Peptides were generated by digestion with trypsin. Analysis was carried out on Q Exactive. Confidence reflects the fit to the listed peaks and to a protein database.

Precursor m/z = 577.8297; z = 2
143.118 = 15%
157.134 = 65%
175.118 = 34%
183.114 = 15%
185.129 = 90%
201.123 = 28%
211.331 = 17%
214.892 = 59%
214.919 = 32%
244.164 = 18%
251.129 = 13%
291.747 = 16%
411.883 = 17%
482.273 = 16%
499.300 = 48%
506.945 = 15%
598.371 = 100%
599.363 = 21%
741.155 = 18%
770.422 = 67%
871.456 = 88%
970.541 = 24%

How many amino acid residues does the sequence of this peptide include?
Residue count: 11.

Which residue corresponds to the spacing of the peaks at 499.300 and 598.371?
gap=99.071; residue=valine (V); residue mass=99.068

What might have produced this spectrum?
LAVTGDVPNLR 0.99

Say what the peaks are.
157.134 a(2)+ | 175.118 y(1)+ | 183.114 internal VT-H2O | 185.129 b(2)+ | 201.123 internal VT | 482.273 y(4)-NH3+ | 499.300 y(4)+ | 598.371 y(5)+ | 770.422 y(7)+ | 871.456 y(8)+ | 970.541 y(9)+

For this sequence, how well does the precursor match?
Theory gives m/z 577.8300; the error is then -0.6 ppm.

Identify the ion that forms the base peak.
It is y(5)+ at m/z 598.371: the last 5 residues (VPNLR), charge 1+.

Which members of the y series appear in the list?
y1, y4, y5, y7, y8 and y9.

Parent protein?
Lipoprotein LprA (lprA, P9WK55), residues 67 to 77.